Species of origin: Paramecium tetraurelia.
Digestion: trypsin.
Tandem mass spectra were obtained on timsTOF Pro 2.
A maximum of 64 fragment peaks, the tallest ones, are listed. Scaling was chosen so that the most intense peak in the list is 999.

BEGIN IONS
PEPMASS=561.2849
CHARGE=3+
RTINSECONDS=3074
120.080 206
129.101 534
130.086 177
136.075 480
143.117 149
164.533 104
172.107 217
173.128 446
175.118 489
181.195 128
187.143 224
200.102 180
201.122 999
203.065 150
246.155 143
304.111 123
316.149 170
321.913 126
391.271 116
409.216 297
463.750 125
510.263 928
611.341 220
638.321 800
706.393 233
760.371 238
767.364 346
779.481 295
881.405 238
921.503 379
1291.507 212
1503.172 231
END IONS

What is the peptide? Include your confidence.
VTISDIATNEQTYAR [99%]

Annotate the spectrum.
Imm-Y: 136.075
a2: 173.128
y1: 175.118
b2: 201.122
SD internal: 203.065
y2: 246.155
ISD internal: 316.149
y3: 409.216
y4: 510.263
b6-H2O: 611.341
y5: 638.321
y6: 767.364
y7: 881.405